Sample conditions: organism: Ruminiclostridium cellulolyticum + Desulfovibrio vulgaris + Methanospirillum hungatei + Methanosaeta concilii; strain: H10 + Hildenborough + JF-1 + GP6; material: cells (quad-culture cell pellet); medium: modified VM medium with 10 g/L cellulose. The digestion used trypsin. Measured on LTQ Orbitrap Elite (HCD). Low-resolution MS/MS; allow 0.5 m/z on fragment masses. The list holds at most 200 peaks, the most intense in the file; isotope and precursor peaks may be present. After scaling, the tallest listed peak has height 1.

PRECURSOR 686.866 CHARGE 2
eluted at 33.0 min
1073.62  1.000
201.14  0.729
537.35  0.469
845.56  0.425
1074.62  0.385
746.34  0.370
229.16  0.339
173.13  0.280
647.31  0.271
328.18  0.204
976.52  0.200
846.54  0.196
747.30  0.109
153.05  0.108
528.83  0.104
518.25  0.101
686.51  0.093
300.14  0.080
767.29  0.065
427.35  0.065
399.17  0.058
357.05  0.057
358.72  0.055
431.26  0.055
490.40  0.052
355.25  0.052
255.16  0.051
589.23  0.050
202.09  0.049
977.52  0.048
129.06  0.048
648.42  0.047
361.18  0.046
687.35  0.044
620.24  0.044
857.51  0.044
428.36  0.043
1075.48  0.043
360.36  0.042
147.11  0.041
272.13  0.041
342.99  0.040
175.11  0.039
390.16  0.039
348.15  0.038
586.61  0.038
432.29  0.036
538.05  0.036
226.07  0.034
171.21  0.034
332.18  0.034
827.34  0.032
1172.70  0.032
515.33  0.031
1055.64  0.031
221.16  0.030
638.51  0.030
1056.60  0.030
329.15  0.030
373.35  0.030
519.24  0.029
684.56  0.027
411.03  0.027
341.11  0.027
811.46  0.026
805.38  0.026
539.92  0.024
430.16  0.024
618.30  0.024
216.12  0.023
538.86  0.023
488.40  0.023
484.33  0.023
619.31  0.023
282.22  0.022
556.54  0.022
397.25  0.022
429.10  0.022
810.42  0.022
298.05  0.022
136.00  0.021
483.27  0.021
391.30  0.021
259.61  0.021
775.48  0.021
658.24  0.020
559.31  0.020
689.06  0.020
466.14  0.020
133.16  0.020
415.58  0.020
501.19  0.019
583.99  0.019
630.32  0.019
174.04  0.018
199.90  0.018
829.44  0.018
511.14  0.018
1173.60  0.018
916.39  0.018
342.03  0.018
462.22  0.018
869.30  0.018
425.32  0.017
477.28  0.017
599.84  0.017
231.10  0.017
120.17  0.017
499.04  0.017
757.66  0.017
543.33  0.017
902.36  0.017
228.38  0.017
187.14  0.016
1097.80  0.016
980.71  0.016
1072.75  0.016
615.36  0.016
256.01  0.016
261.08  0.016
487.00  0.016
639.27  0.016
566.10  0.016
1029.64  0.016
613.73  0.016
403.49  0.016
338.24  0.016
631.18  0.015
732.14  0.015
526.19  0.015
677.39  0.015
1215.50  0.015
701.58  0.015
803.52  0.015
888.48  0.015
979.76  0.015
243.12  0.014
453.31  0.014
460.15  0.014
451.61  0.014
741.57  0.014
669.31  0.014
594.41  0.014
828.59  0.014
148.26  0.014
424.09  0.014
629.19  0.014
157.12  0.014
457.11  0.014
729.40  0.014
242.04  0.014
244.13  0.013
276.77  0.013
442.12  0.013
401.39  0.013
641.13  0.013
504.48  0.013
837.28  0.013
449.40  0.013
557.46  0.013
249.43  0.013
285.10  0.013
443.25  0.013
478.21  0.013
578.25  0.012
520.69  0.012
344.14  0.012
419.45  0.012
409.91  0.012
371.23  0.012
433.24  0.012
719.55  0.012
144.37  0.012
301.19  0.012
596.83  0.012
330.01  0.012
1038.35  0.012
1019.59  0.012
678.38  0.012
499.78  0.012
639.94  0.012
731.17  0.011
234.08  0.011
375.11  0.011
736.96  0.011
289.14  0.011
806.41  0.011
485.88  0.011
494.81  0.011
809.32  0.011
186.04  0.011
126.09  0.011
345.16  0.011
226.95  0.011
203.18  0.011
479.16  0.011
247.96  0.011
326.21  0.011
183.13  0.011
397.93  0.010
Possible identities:
1) SLVPMVVEQTNR (99%)
Modifications: none; Formula: C58H101N17O19S; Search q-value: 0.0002; Measured neutral mass: 1371.717 Da; Order taken from the database: S1-L2, T10-N11
Ion assignments: 173.13 (a2) | 175.11 (y1) | 201.14 (b2) | 282.22 (b3-H2O) | 300.14 (b3) | 390.16 (y3) | 397.25 (b4) | 518.25 (y4) | 519.24 (y4 isotope) | 537.35 (y9^2+) | 647.31 (y5) | 648.42 (y5 isotope) | 746.34 (y6) | 747.30 (y6 isotope) | 845.56 (y7) | 846.54 (y7 isotope) | 976.52 (y8) | 977.52 (y8 isotope) | 1073.62 (y9) | 1074.62 (y9 isotope) | 1172.70 (y10) | 1173.60 (y10 isotope)